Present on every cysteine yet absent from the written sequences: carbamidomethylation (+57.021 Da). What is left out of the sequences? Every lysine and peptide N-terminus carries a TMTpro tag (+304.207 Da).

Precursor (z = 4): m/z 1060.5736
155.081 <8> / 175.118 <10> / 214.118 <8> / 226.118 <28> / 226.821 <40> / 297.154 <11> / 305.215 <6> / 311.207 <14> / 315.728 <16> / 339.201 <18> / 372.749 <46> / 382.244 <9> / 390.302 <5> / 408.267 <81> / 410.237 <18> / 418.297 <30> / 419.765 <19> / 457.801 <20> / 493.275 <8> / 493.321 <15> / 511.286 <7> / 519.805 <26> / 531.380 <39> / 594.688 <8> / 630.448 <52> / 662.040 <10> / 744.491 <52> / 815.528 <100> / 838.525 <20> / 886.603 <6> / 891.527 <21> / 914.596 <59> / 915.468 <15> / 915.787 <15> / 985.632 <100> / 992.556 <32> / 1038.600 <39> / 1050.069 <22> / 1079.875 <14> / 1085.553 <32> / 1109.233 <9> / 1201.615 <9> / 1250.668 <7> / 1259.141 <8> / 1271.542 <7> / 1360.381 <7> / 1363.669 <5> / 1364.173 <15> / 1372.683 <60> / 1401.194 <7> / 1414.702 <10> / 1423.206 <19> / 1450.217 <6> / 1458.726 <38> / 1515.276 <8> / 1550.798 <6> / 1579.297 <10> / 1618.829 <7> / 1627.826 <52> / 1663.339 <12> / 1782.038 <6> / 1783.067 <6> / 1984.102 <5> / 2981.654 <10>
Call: ILVNAVAPGAIATPMNGMDDSDVKPDAEPSIPLRR
Match probability: 0.99
Mods: only the fixed ones; Elemental formula: C172[13C]14H310N46[15N]4O57S2; Explained intensity: 75%; Cleavages seen: 19 of 34; Precursor neutral mass: 4238.265 Da; Residues whose order the peaks leave open: G9-A10, P14-N16, G17-D19, S21-D22, V23-D26, A27-E28, P29-R34
Labelled peaks:
m/z 175.118: y1
m/z 838.525: y7
m/z 419.765: y7^2+
m/z 1038.600: y9
m/z 519.805: y9^2+
m/z 1782.038: y13
m/z 891.527: y13^2+
m/z 594.688: y13^3+
m/z 1984.102: y15
m/z 992.556: y15^2+
m/z 662.040: y15^3+
m/z 1050.069: y16^2+
m/z 1201.615: y19^2+
m/z 1372.683: y22^2+
m/z 1423.206: y23^2+
m/z 1458.726: y24^2+
m/z 1515.276: y25^2+
m/z 1579.297: y27^2+
m/z 1627.826: y28^2+
m/z 1085.553: y28^3+
m/z 1663.339: y29^2+
m/z 1109.233: y29^3+
m/z 418.297: b1
m/z 531.380: b2
m/z 630.448: b3
m/z 744.491: b4
m/z 815.528: b5
m/z 914.596: b6
m/z 985.632: b7
m/z 511.286: y9-17^2+
m/z 1363.669: y22-18^2+
m/z 1364.173: y22-17^2+
m/z 1414.702: y23-17^2+
m/z 1450.217: y24-17^2+
m/z 1618.829: y28-18^2+
m/z 390.302: a1
m/z 886.603: a6
m/z 155.081: int PG
m/z 214.118: int VN
m/z 226.118: int APG
m/z 297.154: int APGA
m/z 339.201: int AVAP
m/z 410.237: int PGAIA
m/z 305.215: intact tag

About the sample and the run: Proteins were digested with trypsin. The data come from Orbitrap Fusion Lumos.